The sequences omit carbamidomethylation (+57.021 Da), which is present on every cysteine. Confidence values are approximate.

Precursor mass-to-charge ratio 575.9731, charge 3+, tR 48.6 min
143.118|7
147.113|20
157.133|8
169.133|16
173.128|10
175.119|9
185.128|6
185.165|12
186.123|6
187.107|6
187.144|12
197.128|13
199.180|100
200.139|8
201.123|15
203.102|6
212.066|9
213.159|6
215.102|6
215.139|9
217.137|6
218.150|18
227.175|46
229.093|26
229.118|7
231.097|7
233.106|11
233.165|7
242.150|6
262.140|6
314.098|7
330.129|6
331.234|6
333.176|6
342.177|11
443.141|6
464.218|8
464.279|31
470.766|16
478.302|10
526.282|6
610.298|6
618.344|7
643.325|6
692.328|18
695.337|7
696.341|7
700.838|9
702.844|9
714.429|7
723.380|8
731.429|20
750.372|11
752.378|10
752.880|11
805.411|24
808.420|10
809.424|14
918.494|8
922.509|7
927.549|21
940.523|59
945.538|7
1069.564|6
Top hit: LLVDDTEPEHVFIAK (99%)
Theoretical neutral mass: 1724.8985 Da
Specificity: one end was not made by the enzyme
Order not fixed by the main ion series: D5-T6, P8-E9, H10-V11
Peak identities:
- y1, 147.113
- internal-IA-CO, 157.133
- internal-IA, 185.128
- internal-LV-CO, 185.165
- internal-VD-CO, 187.107
- a2, 199.180
- y2-H2O, 200.139
- y2-NH3, 201.123
- internal-TE-CO, 203.102
- internal-LV, 213.159
- internal-VD, 215.102
- y2, 218.150
- b2, 227.175
- internal-TE, 231.097
- internal-VDD, 330.129
- y3, 331.234
- y8 2+, 470.766
- y4, 478.302
- y9-H2O 2+, 526.282
- internal-PEHVF, 610.298
- y11 2+, 643.325
- y12-NH3 2+, 692.328
- y12 2+, 700.838
- y6, 714.429
- internal-PEHVFI, 723.380
- y13 2+, 750.372
- y8-H2O, 922.509
- y8, 940.523
- y9, 1069.564

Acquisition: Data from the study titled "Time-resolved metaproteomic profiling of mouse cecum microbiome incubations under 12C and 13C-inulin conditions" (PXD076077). The digesting enzyme was trypsin. MS2 spectra: HCD, acquired on Orbitrap Fusion.